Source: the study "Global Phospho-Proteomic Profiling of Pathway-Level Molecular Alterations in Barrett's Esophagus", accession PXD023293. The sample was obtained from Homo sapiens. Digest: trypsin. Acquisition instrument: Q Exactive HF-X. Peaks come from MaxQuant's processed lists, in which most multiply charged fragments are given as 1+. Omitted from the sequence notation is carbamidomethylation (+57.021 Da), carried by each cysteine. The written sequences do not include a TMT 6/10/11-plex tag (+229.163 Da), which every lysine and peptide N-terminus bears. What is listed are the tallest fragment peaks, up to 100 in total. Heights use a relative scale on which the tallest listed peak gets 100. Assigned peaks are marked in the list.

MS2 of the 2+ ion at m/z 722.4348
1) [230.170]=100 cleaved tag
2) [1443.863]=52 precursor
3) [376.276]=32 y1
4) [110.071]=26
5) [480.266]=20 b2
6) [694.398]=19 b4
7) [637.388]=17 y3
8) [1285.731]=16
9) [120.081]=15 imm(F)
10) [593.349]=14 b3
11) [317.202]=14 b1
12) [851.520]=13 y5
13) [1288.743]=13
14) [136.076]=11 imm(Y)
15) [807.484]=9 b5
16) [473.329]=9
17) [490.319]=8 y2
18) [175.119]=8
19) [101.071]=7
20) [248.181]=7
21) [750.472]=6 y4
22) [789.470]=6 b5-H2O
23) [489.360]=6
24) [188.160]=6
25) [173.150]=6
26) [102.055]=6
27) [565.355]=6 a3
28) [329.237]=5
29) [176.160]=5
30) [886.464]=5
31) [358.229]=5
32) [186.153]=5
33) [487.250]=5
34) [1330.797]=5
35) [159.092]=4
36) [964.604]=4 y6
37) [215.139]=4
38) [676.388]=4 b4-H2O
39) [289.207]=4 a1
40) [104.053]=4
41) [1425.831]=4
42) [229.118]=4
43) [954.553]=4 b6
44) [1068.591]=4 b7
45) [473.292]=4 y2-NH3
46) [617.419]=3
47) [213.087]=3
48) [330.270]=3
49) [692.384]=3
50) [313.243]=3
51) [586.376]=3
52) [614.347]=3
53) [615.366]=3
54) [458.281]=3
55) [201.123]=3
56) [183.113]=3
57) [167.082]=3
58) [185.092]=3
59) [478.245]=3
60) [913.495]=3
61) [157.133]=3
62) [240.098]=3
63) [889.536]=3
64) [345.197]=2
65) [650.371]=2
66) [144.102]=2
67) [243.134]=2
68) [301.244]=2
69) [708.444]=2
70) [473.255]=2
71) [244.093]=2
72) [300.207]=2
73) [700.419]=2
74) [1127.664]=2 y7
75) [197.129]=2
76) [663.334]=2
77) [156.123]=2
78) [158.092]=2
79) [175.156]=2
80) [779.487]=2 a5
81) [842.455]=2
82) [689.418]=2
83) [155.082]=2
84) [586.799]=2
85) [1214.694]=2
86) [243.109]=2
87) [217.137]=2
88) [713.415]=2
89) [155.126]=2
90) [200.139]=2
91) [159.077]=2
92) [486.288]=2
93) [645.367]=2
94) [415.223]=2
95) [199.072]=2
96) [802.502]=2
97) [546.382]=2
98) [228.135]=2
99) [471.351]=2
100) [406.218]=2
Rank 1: SYITIFNK (prob. 99%)
Calculated monoisotopic mass: 1442.8539 Da
Mass error: +0.8 ppm
Cleavages seen: 7 of 7
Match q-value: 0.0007
Taxon: Homo sapiens
Measured neutral mass: 1442.855 Da
Order not fixed by the main ion series: none